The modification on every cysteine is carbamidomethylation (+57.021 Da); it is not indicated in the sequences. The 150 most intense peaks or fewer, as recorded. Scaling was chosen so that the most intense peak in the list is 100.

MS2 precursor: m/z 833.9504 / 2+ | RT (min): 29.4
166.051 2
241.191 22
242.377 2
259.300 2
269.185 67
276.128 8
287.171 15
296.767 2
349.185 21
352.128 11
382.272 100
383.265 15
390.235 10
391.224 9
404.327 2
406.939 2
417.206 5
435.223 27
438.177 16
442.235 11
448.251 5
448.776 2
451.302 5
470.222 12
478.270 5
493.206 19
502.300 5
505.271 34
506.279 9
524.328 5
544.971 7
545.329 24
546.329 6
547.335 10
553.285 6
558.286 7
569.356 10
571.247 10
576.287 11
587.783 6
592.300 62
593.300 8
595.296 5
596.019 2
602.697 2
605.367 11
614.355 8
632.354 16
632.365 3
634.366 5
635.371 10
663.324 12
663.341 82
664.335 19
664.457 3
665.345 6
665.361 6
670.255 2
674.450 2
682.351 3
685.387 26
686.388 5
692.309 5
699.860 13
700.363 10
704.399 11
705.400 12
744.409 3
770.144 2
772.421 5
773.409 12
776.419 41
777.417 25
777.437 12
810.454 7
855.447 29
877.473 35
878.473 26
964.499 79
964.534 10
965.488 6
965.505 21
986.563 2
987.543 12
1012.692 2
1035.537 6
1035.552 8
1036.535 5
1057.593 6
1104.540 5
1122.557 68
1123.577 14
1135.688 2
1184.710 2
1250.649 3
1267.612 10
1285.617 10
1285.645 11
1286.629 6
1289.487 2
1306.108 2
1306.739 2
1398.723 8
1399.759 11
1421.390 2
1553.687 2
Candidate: (+42.01)-LLIYSASTLASGVSSR, 85%
Modifications: acetylation on the N-terminus
Explained intensity: 63%
Cleavages seen: 12 of 15
Neutral mass: 1665.886 Da
Ions assigned: 382.272 b3, 663.341 y7, 964.499 y10, 1122.557 y12, 269.185 b2, 592.300 y6, 776.419 y8, 877.473 y9, 505.271 y5, 435.223 int. IYSA, 878.473 y9 isotope, 685.387 b6-H2O, 777.417 y8 isotope, 545.329 b4, 241.191 a2, 965.505 y10 isotope, 349.185 y3, 699.860 y14^2+, 1285.645 y13, 390.235 int. LIY, 700.363 y14^2+ isotope, 1267.612 y13-H2O, 506.279 y5 isotope, 614.355 b5-H2O, 1398.723 y14, 593.300 y6 isotope, 546.329 b4 isotope, 1035.537 y11, 1057.593 b10-H2O, 553.285 y12-NH3^2+, 1036.535 y11 isotope, 686.388 b6-H2O isotope, 448.251 y4, 772.421 b7-H2O, 1104.540 y12-H2O, 632.365 b5, 986.563 b9-H2O

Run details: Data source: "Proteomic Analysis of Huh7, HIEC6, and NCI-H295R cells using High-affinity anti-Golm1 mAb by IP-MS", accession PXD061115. The material is from Homo sapiens. The protease here was trypsin. Data were collected on Bruker Daltonics timsTOF series.